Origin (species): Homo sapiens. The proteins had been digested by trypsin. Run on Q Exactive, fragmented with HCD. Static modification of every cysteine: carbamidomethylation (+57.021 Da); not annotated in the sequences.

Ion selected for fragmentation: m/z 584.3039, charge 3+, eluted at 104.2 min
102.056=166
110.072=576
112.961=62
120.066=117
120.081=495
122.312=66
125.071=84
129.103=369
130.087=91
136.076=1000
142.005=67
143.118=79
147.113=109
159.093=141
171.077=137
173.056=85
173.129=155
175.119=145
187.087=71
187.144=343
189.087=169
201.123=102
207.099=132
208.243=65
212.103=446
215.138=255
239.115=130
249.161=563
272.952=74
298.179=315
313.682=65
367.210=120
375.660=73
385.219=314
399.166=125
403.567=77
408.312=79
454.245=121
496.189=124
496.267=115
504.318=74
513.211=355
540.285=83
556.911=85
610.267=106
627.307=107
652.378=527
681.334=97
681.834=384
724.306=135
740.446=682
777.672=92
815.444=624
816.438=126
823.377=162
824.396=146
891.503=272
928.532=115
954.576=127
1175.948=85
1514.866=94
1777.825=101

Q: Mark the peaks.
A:
ion	m/z
y1	147.113
y3	385.219
y5 2+	298.179
y6	652.378
y7	815.444
y8	928.532
b2	212.103
b4	513.211
b5	610.267
b6	724.306
b7	823.377
y1-H2O	129.103
y1-NH3	130.087
y3-H2O	367.210
b4-NH3	496.189
internal HT	239.115
internal PWD	399.166
H immonium	110.072
Y immonium	136.076
W immonium	159.093

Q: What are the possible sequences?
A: NPWDPNVLYGPLHTK (confident)

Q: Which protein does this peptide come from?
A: Alpha-aminoadipic semialdehyde dehydrogenase (ALDH7A1, P49419), residues 361 to 375.

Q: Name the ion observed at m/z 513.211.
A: Peak at m/z 513.211, assigned b4: the first 4 residues (NPWD), charge 1+.

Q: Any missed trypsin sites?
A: Missed sites: 0.

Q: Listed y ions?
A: y1, y3, y5, y6, y7 and y8.